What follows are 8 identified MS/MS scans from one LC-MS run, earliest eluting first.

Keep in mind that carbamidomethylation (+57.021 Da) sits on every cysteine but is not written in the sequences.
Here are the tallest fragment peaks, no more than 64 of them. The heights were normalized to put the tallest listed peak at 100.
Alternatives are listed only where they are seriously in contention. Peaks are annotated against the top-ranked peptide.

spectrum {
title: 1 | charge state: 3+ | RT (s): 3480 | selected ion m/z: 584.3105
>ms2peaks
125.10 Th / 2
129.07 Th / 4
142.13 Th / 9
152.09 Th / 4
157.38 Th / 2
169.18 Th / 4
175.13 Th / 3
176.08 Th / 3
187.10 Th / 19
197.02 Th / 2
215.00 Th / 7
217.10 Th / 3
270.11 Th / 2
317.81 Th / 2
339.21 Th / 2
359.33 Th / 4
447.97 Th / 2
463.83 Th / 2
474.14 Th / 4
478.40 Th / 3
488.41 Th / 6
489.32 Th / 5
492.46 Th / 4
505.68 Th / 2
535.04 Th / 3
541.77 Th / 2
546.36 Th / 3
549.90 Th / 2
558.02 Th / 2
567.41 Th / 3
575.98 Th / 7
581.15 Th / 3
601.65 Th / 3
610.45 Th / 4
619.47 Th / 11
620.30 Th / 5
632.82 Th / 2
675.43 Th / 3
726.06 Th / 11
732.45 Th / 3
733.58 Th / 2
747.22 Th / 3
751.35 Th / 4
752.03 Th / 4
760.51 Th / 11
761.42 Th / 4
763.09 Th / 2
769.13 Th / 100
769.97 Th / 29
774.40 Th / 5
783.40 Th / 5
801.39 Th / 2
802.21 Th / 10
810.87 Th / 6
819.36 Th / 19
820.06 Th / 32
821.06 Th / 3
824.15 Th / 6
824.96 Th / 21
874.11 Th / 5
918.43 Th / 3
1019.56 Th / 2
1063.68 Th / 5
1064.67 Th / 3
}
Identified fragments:
| m/z | ion |
|---|---|
| 175.13 | y1 |
| 359.33 | y3 |
| 488.41 | y4 |
| 619.47 | y5 |
| 1063.68 | y9 |
| 610.45 | y10^2 |
| 769.13 | y13^2 |
| 819.36 | y14^2 |
| 1019.56 | b9 |
| 187.10 | a2 |
| 620.30 | y5 isotope |
| 1064.67 | y9 isotope |
What it could be:
  LTSTERPYALMEAIR - high, 99%
PTMs: none; Theoretical neutral mass: 1749.9084 Da; Precursor error: +0.8 ppm; Intensity explained: 40%; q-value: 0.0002; Order taken from the database: S3-E5, P7-A9, A13-I14

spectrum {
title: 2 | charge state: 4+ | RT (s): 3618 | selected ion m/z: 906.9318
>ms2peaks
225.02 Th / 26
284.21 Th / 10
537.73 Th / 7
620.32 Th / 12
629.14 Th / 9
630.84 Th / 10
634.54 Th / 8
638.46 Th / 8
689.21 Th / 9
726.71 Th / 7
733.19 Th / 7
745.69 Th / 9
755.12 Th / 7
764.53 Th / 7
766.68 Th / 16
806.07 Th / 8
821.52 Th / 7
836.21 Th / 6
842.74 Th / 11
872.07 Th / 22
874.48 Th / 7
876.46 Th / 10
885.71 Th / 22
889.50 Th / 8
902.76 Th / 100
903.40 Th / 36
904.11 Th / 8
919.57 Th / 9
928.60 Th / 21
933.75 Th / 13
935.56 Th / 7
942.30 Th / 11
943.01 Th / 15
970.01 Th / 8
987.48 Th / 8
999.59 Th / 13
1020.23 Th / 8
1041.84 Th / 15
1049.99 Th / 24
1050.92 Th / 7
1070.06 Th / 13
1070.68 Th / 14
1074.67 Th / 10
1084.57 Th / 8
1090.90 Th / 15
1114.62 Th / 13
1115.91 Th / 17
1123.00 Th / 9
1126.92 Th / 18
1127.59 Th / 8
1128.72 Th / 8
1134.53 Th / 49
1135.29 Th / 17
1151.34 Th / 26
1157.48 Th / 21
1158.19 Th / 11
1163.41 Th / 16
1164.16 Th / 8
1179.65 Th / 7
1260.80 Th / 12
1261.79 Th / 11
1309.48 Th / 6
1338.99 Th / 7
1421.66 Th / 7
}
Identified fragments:
| m/z | ion |
|---|---|
| 1074.67 | y9 |
| 1260.80 | y11 |
| 885.71 | y16^2 |
| 942.30 | y17^2 |
| 999.59 | y18^2 |
| 1049.99 | y19^2 |
| 1115.91 | y20^2 |
| 1151.34 | y21^2 |
| 1179.65 | y22^2 |
| 1309.48 | y25^2 |
| 1090.90 | y33^3 |
| 1134.53 | y34^3 |
| 284.21 | b6^2 |
| 638.46 | b7 |
| 766.68 | b8 |
| 634.54 | b14^2 |
| 872.07 | b19^2 |
| 928.60 | b20^2 |
| 1126.92 | b24^2 |
| 889.50 | b28^3 |
| 620.32 | b7-18 |
| 919.57 | b20-18^2 |
| 1070.06 | b23^2 or b33^3 |
| 902.76 | parent-18^4 |
| 1261.79 | y11 isotope |
What it could be:
  HSMGPGAQGKGDGSGAMTDLPEGILGENEVLSNRDK - high, 99%
PTMs: none; Theoretical neutral mass: 3623.6944 Da; Precursor error: +1.0 ppm; Intensity explained: 53%; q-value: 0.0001; Order taken from the database: H1-S2, G4-G6, G9-G11, D12-S14, P21-I24, G26-E27, E29-K36

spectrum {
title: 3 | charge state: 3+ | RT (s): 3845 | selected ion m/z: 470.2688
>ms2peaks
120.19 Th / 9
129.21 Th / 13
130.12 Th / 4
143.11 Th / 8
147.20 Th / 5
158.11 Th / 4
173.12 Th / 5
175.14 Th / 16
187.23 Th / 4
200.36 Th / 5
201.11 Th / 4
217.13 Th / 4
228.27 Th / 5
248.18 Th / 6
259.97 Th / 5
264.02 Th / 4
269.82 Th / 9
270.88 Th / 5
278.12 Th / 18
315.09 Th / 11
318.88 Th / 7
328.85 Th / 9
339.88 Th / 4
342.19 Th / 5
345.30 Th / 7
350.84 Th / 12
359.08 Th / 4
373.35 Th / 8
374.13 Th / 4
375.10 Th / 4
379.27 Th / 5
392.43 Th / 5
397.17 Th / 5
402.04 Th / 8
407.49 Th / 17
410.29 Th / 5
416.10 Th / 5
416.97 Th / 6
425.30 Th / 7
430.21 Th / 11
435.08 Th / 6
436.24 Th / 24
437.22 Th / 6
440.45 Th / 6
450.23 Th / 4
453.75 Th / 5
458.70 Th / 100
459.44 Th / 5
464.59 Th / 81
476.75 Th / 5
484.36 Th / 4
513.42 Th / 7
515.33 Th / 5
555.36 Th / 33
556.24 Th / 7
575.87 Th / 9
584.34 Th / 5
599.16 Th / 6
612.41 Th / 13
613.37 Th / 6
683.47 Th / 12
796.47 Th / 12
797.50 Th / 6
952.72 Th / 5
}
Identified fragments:
| m/z | ion |
|---|---|
| 175.14 | y1 |
| 458.70 | y4 |
| 555.36 | y5 |
| 278.12 | y5^2 |
| 342.19 | b3 |
| 612.41 | b6 |
| 158.11 | y1-17 |
| 464.59 | parent-18^3 |
| 556.24 | y5 isotope |
| 613.37 | b6 isotope |
What it could be:
  NQVQAAELPGLLR - high, 99%
PTMs: none; Theoretical neutral mass: 1407.7834 Da; Precursor error: +0.8 ppm; Intensity explained: 43%; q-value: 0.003; Order taken from the database: N1-V3, Q4-A6, E7-L8, G10-L12

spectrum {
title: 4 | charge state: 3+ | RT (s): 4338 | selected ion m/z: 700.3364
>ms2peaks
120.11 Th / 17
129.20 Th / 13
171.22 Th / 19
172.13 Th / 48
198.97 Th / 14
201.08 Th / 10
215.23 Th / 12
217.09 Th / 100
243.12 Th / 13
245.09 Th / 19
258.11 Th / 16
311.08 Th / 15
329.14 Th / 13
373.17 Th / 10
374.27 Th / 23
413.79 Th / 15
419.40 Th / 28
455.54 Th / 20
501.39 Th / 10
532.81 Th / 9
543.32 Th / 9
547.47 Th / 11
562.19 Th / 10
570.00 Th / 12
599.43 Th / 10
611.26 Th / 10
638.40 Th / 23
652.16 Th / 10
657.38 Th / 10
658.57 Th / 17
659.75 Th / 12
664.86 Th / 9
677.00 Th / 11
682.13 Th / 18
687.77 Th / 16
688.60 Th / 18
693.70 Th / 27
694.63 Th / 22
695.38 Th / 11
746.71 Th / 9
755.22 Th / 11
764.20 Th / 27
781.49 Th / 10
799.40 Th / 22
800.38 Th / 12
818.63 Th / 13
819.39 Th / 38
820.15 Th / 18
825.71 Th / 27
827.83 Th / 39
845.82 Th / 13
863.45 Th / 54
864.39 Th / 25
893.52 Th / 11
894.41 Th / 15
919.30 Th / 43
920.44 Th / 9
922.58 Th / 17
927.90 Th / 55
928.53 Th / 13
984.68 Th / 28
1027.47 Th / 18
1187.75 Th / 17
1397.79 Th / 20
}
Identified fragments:
| m/z | ion |
|---|---|
| 652.16 | y5 |
| 1027.47 | y8 |
| 1187.75 | y9 |
| 1397.79 | y11 |
| 764.20 | y12^2 |
| 827.83 | y13^2 |
| 863.45 | y14^2 |
| 927.90 | y15^2 |
| 984.68 | y16^2 |
| 245.09 | b2 |
| 374.27 | b3 |
| 129.20 | y1-18 |
| 894.41 | b8-18 |
| 217.09 | a2 |
| 781.49 | y6-18 or b7-18 |
| 799.40 | y6 or b7 |
| 819.39 | y13-18^2 or y13-17^2 |
| 120.11 | immonium F |
What it could be:
  MLEAQEPLCLDFRDAYK - high, 99%
PTMs: only the fixed ones; Theoretical neutral mass: 2097.9863 Da; Precursor error: +0.5 ppm; Intensity explained: 42%; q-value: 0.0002; Order taken from the database: P7-L8, L10-F12, R13-K17

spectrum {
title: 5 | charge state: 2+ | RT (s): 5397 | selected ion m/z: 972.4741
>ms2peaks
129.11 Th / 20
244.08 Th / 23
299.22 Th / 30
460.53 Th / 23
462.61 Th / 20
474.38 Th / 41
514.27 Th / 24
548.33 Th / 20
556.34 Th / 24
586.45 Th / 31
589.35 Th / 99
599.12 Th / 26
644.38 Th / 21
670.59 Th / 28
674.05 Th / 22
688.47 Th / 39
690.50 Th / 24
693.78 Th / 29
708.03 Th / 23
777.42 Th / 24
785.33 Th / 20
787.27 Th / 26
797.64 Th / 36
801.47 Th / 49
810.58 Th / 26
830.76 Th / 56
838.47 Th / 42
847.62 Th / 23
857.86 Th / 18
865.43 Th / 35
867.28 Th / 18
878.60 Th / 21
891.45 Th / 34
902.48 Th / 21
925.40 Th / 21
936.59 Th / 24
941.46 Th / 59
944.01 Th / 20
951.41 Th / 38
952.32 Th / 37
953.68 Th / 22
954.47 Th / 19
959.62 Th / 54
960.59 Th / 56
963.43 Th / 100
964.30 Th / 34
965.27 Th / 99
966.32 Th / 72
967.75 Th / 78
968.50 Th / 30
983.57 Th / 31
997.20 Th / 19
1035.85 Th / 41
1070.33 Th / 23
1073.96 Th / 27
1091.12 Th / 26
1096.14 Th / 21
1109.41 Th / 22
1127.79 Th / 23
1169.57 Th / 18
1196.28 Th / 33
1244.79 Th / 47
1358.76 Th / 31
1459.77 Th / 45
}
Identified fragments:
| m/z | ion |
|---|---|
| 474.38 | y3 |
| 589.35 | y4 |
| 688.47 | y5 |
| 959.62 | y8 |
| 1244.79 | y11 |
| 1358.76 | y12 |
| 1459.77 | y13 |
| 944.01 | y17^2 |
| 129.11 | b2 |
| 586.45 | b6 |
| 968.50 | b10-17 |
| 963.43 | parent-18^2 |
What it could be:
  GALNETNGDLEAAVDWLR - high, 99%
PTMs: none; Theoretical neutral mass: 1942.9385 Da; Precursor error: -2.5 ppm; Intensity explained: 25%; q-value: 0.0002; Order taken from the database: L3-E5, G8-L10, E11-A13, W16-R18

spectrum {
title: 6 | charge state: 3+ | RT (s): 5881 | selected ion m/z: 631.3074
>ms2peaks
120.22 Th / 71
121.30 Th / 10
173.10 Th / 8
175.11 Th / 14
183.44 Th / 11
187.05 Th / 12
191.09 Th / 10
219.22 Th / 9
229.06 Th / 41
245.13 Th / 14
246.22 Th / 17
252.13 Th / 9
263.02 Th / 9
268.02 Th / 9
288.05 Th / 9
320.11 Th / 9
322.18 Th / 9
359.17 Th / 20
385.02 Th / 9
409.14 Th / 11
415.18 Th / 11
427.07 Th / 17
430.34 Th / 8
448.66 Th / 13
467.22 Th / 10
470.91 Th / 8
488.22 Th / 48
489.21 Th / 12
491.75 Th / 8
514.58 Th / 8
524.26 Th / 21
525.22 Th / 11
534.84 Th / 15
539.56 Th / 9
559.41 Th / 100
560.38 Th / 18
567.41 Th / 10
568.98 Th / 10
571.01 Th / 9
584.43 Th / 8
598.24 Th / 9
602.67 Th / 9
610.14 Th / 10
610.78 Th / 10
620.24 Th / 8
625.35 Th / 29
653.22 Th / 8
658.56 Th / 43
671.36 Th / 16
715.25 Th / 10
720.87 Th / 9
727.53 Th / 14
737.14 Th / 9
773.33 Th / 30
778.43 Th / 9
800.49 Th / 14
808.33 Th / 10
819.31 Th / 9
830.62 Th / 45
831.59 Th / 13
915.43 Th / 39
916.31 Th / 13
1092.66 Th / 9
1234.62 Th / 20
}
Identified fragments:
| m/z | ion |
|---|---|
| 175.11 | y1 |
| 246.22 | y2 |
| 359.17 | y3 |
| 488.22 | y4 |
| 559.41 | y5 |
| 773.33 | y7 |
| 830.62 | y8 |
| 1092.66 | y10 |
| 427.07 | b4 |
| 524.26 | b5 |
| 671.36 | b6 |
| 800.49 | b7 |
| 915.43 | b8 |
| 1234.62 | b11 |
| 229.06 | y2-17 |
| 409.14 | b4-18 |
| 658.56 | y6 or b12-18^2 |
| 625.35 | parent-18^3 |
| 120.22 | immonium F |
| 831.59 | y8 isotope |
| 916.31 | b8 isotope |
What it could be:
  PITDPFEDFGDVAEIAR - high, 99%
PTMs: none; Theoretical neutral mass: 1890.9000 Da; Precursor error: +0.2 ppm; Intensity explained: 60%; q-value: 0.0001; Order taken from the database: P1-D4

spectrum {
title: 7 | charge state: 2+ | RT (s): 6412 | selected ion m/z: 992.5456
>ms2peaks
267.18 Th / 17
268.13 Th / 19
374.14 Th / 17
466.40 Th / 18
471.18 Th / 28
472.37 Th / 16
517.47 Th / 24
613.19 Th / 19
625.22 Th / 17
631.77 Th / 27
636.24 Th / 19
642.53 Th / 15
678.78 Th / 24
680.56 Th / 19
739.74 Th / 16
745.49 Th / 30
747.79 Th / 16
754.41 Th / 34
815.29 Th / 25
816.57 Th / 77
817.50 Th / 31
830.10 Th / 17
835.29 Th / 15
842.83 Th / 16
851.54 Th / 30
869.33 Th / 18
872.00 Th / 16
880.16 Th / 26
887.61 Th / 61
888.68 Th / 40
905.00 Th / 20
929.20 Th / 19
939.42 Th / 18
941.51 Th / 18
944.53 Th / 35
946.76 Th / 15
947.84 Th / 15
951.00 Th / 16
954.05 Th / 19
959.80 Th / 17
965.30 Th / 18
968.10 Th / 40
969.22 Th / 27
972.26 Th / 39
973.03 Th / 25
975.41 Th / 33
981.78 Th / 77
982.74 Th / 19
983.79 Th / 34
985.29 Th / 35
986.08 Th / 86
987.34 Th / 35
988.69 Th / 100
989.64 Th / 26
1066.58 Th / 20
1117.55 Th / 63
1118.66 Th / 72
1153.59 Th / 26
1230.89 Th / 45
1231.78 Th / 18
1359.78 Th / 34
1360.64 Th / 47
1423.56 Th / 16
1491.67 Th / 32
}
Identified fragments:
| m/z | ion |
|---|---|
| 517.47 | y5 |
| 745.49 | y7 |
| 816.57 | y8 |
| 887.61 | y9 |
| 988.69 | y10 |
| 1117.55 | y11 |
| 1230.89 | y12 |
| 1359.78 | y13 |
| 680.56 | y13^2 |
| 625.22 | b6 |
| 754.41 | b7 |
| 466.40 | a5 |
| 983.79 | parent-18^2 |
| 817.50 | y8 isotope |
| 888.68 | y9 isotope |
| 989.64 | y10 isotope |
| 1231.78 | y12 isotope |
What it could be:
  LLGPLMEIETAADLTGLAR - fairly high, 90%
PTMs: none; Theoretical neutral mass: 1983.0711 Da; Precursor error: +2.8 ppm; Intensity explained: 35%; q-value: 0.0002; Order taken from the database: L1-M6, D13-L14, T15-R19

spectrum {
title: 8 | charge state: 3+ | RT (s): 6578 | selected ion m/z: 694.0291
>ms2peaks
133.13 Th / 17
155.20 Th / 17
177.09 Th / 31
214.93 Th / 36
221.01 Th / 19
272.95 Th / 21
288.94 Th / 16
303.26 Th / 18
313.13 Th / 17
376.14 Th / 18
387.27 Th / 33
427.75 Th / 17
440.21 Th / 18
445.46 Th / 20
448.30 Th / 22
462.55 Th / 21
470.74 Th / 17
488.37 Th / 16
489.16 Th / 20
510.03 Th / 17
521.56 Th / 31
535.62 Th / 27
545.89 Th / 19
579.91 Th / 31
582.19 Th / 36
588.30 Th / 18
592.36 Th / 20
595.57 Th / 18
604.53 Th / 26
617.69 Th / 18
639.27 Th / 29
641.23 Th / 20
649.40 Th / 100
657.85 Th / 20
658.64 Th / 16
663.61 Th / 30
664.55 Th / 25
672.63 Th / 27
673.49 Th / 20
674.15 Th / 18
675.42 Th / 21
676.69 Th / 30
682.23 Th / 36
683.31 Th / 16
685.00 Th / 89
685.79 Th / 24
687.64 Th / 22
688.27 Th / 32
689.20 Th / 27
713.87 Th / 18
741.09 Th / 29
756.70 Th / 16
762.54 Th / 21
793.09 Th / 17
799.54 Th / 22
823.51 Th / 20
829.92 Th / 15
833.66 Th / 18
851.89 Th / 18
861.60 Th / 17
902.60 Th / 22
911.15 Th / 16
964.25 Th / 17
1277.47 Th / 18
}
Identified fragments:
| m/z | ion |
|---|---|
| 303.26 | y3 |
| 521.56 | y5 |
| 592.36 | y6 |
| 649.40 | y7 |
| 762.54 | y8 |
| 833.66 | y9 |
| 488.37 | y11^2 |
| 582.19 | y13^2 |
| 489.16 | b4 |
| 675.42 | b6 |
| 579.91 | b11-18^2 |
| 688.27 | parent-18^3 |
What it could be:
  LDLFADIETSAAAIGAFAGAR - high, 99%
PTMs: none; Theoretical neutral mass: 2079.0637 Da; Precursor error: +0.9 ppm; Intensity explained: 24%; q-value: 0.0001; Order taken from the database: L1-F4, A5-D6, I7-E8, T9-S10, F17-A18, G19-R21

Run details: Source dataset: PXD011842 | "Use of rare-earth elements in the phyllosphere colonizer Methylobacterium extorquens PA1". Source organism: Methylorubrum extorquens PA1. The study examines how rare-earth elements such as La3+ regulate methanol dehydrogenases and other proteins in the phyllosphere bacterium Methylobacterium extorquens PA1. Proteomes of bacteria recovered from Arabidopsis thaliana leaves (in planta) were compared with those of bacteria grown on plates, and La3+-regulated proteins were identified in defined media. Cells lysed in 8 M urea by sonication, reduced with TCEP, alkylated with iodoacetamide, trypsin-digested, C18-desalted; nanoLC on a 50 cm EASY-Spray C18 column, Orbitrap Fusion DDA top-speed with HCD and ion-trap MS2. Conditions of this sample: strain: PA1; material: bacterial cells; setting: in planta (Arabidopsis thaliana phyllosphere). Proteolysis: trypsin. Instrument: Orbitrap Fusion, HCD. Fragment masses are of low resolution, good to about 0.5 m/z.